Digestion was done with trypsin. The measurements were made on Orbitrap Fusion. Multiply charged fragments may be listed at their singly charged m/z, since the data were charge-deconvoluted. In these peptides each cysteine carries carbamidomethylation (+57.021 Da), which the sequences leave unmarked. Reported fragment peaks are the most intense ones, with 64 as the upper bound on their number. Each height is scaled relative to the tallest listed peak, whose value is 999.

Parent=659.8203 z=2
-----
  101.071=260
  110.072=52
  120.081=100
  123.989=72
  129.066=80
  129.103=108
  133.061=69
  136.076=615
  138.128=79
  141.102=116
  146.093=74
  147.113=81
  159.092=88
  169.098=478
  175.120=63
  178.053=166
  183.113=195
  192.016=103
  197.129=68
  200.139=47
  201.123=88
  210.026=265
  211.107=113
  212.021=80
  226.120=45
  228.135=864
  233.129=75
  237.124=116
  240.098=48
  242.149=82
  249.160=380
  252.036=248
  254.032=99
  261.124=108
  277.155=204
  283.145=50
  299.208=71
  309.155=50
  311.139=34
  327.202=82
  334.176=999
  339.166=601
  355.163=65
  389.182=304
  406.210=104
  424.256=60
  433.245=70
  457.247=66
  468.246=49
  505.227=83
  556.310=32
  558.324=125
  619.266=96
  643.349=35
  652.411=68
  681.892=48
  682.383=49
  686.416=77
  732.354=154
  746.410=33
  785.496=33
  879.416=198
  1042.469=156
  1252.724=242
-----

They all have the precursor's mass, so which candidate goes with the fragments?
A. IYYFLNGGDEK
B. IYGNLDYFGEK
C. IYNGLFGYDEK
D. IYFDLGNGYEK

Best fit: A

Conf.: 0.99
Fragment ions: 120.081 [immonium F], 129.103 [y1-H2O], 136.076 [immonium Y], 147.113 [y1], 249.160 [a2], 277.155 [b2], 505.227 [y5], 619.266 [y6], 732.354 [y7], 879.416 [y8], 1042.469 [y9]